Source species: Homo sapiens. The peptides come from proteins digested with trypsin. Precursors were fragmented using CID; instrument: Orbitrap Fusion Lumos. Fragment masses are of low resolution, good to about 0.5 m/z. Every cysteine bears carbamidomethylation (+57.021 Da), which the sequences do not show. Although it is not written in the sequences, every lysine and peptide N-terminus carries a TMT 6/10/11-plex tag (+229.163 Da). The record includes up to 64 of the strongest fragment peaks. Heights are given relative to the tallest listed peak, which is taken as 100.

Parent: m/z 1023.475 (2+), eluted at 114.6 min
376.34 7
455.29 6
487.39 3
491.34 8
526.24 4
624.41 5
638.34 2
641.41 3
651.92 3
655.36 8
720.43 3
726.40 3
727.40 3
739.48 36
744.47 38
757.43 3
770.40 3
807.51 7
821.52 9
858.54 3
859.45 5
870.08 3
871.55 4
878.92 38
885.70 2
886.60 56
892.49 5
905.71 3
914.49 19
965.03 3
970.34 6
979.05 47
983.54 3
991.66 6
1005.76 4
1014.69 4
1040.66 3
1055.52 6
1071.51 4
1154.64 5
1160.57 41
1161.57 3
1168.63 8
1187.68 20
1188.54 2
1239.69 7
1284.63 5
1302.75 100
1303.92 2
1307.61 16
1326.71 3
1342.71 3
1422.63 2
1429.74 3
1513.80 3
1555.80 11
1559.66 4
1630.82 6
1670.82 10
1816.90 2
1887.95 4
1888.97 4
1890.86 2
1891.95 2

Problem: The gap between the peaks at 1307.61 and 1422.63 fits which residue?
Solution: Observed 115.02, residue mass 115.03, matched to aspartate (D).

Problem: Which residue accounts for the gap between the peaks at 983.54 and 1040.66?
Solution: Measured gap 57.12 versus residue mass 57.02: a match to glycine (G).

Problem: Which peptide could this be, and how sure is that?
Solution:
1. GSIHDFPGFDPNQDAEA | confident, 99%

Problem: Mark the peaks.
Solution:
487.39 b3+
624.41 b4+
726.40 y7-H2O+
739.48 b5+
744.47 y7+
821.52 b13++
858.54 a6+
859.45 y8+
878.92 b14++
886.60 b6+
914.49 b15++
979.05 b16++
983.54 b7+
1014.69 p-H2O++
1040.66 b8+
1160.57 y11+
1161.57 y11+ isotope
1187.68 b9+
1188.54 b9+ isotope
1284.63 b10-H2O+
1302.75 b10+
1303.92 b10+ isotope
1307.61 y12+
1422.63 y13+
1513.80 b12+
1559.66 y14+

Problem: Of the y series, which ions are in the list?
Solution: y7, y8, y11, y12, y13 and y14.

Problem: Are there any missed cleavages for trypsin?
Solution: No missed cleavages.